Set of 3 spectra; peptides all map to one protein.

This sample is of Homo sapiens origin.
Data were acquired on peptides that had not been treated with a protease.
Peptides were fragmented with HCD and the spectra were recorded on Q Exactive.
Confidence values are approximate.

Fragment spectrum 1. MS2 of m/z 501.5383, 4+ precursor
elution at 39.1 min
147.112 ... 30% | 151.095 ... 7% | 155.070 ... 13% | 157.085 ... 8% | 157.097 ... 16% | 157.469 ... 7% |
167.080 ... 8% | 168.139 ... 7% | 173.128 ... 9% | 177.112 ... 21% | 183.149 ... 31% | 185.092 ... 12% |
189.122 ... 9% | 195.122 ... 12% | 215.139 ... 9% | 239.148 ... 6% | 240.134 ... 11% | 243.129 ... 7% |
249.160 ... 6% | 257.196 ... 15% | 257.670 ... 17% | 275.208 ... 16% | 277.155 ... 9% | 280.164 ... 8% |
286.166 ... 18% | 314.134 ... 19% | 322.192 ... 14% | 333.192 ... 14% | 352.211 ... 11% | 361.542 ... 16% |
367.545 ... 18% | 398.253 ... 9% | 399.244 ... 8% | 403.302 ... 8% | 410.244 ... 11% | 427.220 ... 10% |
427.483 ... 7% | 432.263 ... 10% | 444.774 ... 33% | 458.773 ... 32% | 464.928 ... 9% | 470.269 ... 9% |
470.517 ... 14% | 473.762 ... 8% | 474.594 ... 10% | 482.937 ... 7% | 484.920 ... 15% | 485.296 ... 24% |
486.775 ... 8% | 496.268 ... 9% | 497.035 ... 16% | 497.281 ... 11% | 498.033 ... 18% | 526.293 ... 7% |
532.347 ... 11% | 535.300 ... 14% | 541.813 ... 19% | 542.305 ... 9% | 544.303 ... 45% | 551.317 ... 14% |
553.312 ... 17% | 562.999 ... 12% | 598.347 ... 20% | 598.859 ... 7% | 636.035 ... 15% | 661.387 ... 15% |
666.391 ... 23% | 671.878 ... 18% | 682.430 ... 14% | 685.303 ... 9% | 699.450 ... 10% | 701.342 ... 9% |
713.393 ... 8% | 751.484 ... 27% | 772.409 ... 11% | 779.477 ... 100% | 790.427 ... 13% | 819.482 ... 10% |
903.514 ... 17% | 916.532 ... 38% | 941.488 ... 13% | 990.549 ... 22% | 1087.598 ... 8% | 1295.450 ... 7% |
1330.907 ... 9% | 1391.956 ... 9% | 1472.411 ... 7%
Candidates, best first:
  PLARDLLHPSLEEEKKK (0.99)
Assignments:
147.112 y_1
157.097 PS-CO internal
167.080 PS-H2O internal
183.149 a_2
185.092 PS internal
257.196 y_2-H2O
257.670 y_4-H2O^2
275.208 y_2
277.155 b_5^2
322.192 y_5-H2O^2
367.545 b_10^3
403.302 y_3
427.220 PSLE internal
458.773 b_8^2
486.775 y_8-H2O^2
497.035 precursor-H2O^4
497.281 precursor-NH3^4
532.347 y_4
535.300 b_5-H2O
541.813 b_10-H2O^2
542.305 b_10-NH3^2
544.303 y_9^2
553.312 b_5
598.347 b_11-H2O^2
636.035 y_16^3
661.387 y_5
666.391 b_6
671.878 b_12^2
685.303 PSLEEE internal
751.484 a_7
772.409 y_6-H2O
779.477 b_7
790.427 y_6
903.514 y_7
916.532 b_8
990.549 y_8
1087.598 y_9

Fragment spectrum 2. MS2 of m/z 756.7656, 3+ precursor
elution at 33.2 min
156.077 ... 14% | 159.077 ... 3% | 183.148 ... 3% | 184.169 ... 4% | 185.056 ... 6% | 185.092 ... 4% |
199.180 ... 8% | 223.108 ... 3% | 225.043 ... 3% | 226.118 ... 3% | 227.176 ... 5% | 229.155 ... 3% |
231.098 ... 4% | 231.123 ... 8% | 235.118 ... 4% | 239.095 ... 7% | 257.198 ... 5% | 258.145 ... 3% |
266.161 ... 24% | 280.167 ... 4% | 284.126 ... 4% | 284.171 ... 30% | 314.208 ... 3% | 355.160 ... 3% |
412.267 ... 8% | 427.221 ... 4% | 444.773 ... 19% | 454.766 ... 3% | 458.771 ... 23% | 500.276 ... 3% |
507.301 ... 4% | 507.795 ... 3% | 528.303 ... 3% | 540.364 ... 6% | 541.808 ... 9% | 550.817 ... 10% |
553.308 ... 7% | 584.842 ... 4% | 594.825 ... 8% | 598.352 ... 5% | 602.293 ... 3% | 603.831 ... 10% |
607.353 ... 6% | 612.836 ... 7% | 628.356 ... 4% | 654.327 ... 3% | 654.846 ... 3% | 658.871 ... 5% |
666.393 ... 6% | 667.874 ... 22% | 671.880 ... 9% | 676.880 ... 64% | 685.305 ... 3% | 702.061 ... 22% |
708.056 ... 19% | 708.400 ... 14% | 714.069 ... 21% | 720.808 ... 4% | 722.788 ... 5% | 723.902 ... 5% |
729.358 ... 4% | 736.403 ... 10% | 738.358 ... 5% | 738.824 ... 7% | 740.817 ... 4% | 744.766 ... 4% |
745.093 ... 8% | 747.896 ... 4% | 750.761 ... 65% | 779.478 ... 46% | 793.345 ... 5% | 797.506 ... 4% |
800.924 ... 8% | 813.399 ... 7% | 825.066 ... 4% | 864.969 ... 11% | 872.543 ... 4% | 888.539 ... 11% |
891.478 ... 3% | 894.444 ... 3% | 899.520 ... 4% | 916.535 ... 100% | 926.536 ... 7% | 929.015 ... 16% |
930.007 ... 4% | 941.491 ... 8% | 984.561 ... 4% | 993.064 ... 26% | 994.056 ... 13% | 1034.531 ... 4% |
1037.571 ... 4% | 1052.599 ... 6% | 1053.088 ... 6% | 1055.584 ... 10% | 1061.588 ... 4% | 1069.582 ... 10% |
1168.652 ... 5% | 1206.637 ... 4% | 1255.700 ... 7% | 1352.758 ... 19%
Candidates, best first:
  PLARDLLHPSLEEEKKKHK (0.99)
Assignments:
183.148 a_2
185.092 PS internal
199.180 LL-CO internal
227.176 LL internal
235.118 HP internal
257.198 KK internal
258.145 EK internal
266.161 y_2-H2O
284.171 y_2
412.267 y_3
427.221 PSLE internal
454.766 y_7-H2O^2
458.771 b_8^2
507.301 b_9^2
528.303 y_8^2
540.364 y_4
541.808 b_10-H2O^2
550.817 b_10^2
553.308 b_5
584.842 y_9^2
598.352 b_11-H2O^2
607.353 b_11^2
628.356 y_10^2
666.393 b_6
667.874 y_11-H2O^2
671.880 b_12^2
676.880 y_11^2
685.305 PSLEEE internal
736.403 b_13^2
750.761 precursor-H2O^3
779.478 b_7
797.506 y_6
800.924 b_14^2
864.969 b_15^2
888.539 a_8
899.520 b_8-NH3
916.535 b_8
926.536 y_7
929.015 b_16^2
984.561 b_17-NH3^2
993.064 b_17^2
994.056 y_16^2
1037.571 y_8-H2O
1052.599 b_18-H2O^2
1053.088 b_18-NH3^2
1055.584 y_8
1061.588 b_18^2
1168.652 y_9
1255.700 y_10
1352.758 y_11

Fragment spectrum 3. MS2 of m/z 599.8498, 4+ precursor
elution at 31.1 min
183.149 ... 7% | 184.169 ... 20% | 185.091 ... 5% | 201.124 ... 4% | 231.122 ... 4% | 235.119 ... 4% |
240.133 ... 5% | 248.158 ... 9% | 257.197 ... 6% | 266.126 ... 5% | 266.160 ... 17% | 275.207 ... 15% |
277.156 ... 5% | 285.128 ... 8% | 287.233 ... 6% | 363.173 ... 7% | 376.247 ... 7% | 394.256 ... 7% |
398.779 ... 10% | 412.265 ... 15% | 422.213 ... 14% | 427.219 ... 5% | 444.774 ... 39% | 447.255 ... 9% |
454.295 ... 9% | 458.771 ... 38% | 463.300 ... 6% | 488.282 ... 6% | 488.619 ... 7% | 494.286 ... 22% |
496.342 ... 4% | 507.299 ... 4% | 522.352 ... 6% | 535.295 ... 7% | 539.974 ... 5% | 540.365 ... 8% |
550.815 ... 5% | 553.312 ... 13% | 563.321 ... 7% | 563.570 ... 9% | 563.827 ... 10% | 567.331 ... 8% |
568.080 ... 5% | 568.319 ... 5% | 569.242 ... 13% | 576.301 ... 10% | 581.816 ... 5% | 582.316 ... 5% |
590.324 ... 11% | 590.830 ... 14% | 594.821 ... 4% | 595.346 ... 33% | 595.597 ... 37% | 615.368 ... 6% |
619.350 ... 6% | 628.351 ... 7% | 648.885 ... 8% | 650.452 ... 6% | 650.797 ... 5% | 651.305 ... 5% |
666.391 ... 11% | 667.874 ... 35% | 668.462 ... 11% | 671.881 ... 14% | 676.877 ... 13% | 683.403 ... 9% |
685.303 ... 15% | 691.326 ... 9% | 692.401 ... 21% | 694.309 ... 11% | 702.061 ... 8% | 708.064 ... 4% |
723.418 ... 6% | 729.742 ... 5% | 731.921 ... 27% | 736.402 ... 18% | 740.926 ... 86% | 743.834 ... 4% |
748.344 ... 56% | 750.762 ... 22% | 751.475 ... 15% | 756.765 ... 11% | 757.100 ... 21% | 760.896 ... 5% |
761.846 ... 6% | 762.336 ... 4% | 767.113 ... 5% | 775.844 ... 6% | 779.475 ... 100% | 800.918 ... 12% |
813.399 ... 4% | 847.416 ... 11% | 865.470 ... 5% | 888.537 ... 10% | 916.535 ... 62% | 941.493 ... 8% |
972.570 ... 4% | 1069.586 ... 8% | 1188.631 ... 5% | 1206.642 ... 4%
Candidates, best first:
  PLARDLLHPSLEEEKKKHKK (0.99)
Assignments:
183.149 a_2
185.091 PS internal
201.124 SL internal
235.119 HP internal
257.197 y_2-H2O
266.160 KH internal
275.207 y_2
277.156 b_5^2
394.256 y_3-H2O
398.779 y_6^2
412.265 y_3
427.219 PSLE internal
454.295 y_7-H2O^2
458.771 b_8^2
463.300 y_7^2
494.286 y_12^3
507.299 b_9^2
522.352 y_4-H2O
535.295 b_5-H2O
539.974 y_13^3
540.365 y_4
550.815 b_10^2
553.312 b_5
595.346 precursor-H2O^4
595.597 precursor-NH3^4
615.368 y_15^3
648.885 y_10^2
666.391 b_6
668.462 y_5
671.881 b_12^2
683.403 y_11-H2O^2
685.303 PSLEEE internal
692.401 y_11^2
708.064 b_18^3
731.921 y_12-H2O^2
736.402 b_13^2
740.926 y_12^2
750.762 b_19^3
767.113 y_19^3
779.475 b_7
800.918 b_14^2
888.537 a_8
916.535 b_8

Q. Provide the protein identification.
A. Ribosomal protein eS27-like (RPS27L, Q71UM5).

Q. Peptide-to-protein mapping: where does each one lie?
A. PLARDLLHPSLEEEKKK (2-18), PLARDLLHPSLEEEKKKHK (2-20), PLARDLLHPSLEEEKKKHKK (2-21).

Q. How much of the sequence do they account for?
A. 20 of 84 residues, which is 24%.